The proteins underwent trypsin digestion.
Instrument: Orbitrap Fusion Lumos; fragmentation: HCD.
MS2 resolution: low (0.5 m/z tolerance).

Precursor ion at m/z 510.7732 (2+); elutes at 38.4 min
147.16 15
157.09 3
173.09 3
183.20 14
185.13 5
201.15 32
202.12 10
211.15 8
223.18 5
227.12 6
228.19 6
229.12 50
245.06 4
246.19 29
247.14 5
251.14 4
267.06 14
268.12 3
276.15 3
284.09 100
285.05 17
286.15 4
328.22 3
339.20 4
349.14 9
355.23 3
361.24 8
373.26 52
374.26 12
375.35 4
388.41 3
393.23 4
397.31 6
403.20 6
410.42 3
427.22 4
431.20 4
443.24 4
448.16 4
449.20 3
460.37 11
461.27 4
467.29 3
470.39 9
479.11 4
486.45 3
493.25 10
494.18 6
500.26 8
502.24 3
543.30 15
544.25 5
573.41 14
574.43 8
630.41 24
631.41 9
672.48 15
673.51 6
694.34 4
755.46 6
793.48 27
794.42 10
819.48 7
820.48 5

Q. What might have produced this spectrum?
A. SNM(+15.99)VIVDVK (99%)

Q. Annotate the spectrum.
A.
ion	m/z
y2-NH3	229.12
y2	246.19
b5-H2O	543.30
y1	147.16
y6	672.48
y5	573.41
y4	460.37
b2	202.12
b3	349.14
y3	361.24
y7	819.48
y6 isotope	673.51
b2-NH3	185.13
b4-NH3	431.20
y4 isotope	461.27
b4	448.16
y8(2+)	467.29

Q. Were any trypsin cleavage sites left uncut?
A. The peptide contains none.

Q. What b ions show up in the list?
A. b2, b3 and b4.

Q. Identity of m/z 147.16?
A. At m/z 147.16 the ion is y1, which denotes the last residue (K), charge 1+.